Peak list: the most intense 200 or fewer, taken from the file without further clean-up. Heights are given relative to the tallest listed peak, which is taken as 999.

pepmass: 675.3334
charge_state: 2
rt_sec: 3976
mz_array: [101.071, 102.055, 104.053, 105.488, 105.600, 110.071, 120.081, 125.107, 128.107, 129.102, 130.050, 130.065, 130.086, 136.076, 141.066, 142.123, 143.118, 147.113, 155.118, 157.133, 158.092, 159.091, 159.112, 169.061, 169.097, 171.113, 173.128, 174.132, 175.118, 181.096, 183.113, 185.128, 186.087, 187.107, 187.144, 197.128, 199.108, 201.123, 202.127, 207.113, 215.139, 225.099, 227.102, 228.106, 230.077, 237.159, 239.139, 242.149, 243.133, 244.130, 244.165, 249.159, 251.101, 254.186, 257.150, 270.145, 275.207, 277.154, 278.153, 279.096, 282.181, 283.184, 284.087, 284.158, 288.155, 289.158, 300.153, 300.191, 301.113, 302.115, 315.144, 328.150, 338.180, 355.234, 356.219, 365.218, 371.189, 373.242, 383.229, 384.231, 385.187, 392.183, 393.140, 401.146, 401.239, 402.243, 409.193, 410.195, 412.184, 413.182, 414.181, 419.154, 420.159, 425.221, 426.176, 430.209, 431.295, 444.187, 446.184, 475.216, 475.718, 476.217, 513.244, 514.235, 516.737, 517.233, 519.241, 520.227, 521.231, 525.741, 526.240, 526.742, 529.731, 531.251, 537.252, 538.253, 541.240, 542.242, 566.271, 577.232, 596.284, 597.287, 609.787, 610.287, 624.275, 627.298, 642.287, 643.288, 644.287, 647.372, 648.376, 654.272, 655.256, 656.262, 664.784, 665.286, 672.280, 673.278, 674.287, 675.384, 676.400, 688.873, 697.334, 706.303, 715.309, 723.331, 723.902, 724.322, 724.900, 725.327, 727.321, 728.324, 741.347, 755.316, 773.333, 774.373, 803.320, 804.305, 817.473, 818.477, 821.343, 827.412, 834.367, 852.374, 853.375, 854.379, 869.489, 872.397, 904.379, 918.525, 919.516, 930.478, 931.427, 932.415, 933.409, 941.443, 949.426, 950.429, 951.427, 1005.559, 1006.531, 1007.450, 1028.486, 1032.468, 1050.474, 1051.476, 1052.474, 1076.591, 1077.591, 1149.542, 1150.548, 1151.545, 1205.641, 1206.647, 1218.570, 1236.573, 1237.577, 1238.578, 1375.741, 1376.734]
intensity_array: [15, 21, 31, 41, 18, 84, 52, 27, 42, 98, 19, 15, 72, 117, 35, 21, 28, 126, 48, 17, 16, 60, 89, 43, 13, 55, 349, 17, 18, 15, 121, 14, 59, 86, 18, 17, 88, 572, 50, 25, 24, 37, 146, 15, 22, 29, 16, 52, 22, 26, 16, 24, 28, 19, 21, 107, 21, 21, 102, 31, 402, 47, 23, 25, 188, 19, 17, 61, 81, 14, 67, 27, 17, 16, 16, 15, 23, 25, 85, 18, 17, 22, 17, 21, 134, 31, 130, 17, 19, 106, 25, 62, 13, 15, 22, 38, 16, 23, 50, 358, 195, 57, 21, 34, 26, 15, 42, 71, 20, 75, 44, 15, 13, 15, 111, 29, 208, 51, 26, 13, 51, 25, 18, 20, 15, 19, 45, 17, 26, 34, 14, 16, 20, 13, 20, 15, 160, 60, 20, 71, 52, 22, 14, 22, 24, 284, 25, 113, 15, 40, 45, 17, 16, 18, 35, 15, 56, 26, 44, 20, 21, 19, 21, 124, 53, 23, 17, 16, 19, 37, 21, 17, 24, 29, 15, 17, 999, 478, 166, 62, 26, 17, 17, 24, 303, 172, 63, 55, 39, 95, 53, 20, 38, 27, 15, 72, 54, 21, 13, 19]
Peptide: LSVTPEWQMMK
Assignment confidence: 0.99
Molecular formula: C60H96N14O17S2; Precursor error: +0.2 ppm; Share of listed intensity explained: 72%; Cleavages seen: 10 of 10; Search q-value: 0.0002; Protein: Uncharacterized protein (PBR_1614, D8DVK8); Protein positions: 84-94; Species: Segatella baroniae; Precursor neutral mass: 1348.652 Da; Stretches of unproven order: none
Matched peaks: immonium Q (101.071), immonium E (102.055), immonium M (104.053), y1-H2O (129.102), y1-NH3 (130.086), y1 (147.113), immonium W (159.091), int SV-CO (159.112), int SV-H2O (169.097), int TP-CO (171.113), a2 (173.128), a2 iso1 (174.132), int TP-H2O (181.096), b2-H2O (183.113), int SV (187.107), int TP (199.108), b2 (201.123), b2 iso1 (202.127), int PE (227.102), int PE iso1 (228.106), int SVT-H2O (270.145), y2 (278.153), b3-H2O (282.181), b3-H2O iso1 (283.184), int SVT (288.155), int SVT iso1 (289.158), b3 (300.191), int WQ (315.144), int TPE (328.150), a4 (373.242), b4-H2O (383.229), b4-H2O iso1 (384.231), b4 (401.239), b4 iso1 (402.243), y3 (409.193), y3 iso1 (410.195), int PEW (413.182), int PEW iso1 (414.181), int EWQ-H2O (426.176), int EWQ (444.187), int WQM (446.184), y7^2+ (475.216), y7^2+ iso1 (475.718), y7^2+ iso2 (476.217), y8-H2O^2+ (516.737), y4-H2O (519.241), y4-NH3 (520.227), y4-NH3 iso1 (521.231), y8^2+ (525.741), y8^2+ iso1 (526.240), y8^2+ iso2 (526.742), y4 (537.252), y4 iso1 (538.253), int PEWQ (541.240), int PEWQ iso1 (542.242), y9-H2O^2+ (566.271), y10-H2O^2+ (609.787), y10-H2O^2+ iso1 (610.287), int PEWQM (672.280), int PEWQM iso1 (673.278), int PEWQM iso2 (674.287), y5-NH3 (706.303), y5 (723.331), int PEWQMM (803.320), y6-H2O (834.367), y6 (852.374), y6 iso1 (853.375), y6 iso2 (854.379), y7 (949.426), y7 iso1 (950.429), y7 iso2 (951.427), y8-H2O (1032.468), y8 (1050.474), y8 iso1 (1051.476), y8 iso2 (1052.474), y9 (1149.542), y9 iso1 (1150.548), y9 iso2 (1151.545), y10-H2O (1218.570), y10 (1236.573), y10 iso1 (1237.577), y10 iso2 (1238.578)

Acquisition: Sample from Segatella baroniae B14. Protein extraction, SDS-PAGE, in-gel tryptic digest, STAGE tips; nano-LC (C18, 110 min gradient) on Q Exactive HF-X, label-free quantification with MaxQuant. Experimental condition: strain: B14; material: cells; medium: M2-B. Cleavage enzyme: trypsin. Fragmentation: HCD.